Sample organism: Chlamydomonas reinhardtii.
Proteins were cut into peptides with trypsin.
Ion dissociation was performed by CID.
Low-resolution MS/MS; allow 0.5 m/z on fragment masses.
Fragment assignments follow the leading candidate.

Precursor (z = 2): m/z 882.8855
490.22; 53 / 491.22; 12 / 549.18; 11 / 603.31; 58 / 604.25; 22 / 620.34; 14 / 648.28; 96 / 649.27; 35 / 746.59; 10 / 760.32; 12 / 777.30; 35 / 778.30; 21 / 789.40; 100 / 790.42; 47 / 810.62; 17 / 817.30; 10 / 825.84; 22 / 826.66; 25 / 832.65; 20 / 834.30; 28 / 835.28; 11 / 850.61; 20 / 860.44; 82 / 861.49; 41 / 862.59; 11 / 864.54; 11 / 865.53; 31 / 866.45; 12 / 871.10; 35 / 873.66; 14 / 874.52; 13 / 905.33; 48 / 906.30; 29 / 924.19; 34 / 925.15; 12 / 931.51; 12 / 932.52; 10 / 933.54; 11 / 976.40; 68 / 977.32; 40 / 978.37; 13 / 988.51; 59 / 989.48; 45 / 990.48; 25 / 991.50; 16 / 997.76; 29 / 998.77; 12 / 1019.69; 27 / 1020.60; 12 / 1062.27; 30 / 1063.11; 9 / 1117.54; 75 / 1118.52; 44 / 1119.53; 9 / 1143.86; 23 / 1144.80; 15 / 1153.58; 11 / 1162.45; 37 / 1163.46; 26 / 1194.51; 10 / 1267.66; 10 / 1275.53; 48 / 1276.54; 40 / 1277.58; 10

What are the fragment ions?
490.22  y4
491.22  y4 iso1
549.18  b4
603.31  y5
604.25  y5 iso1
620.34  a5
648.28  b5
649.27  b5 iso1
760.32  b6-NH3
777.30  b6
778.30  b6 iso1
789.40  y6
790.42  y6 iso1
817.30  b7-NH3
834.30  b7
835.28  b7 iso1
860.44  y7
861.49  y7 iso1
905.33  b8
906.30  b8 iso1
931.51  y8
976.40  b9
977.32  b9 iso1
988.51  y9
989.48  y9 iso1
1117.54  y10
1118.52  y10 iso1
1162.45  b10
1163.46  b10 iso1
1275.53  b11
1276.54  b11 iso1

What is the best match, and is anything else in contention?
[Gln->pyro-Glu]-QYC[Carbamidomethyl]NVEGAAWIDAER - near certain, 99%

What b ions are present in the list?
b4, b5, b6, b7, b8, b9, b10 and b11.

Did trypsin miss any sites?
The peptide contains none.

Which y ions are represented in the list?
y4, y5, y6, y7, y8, y9 and y10.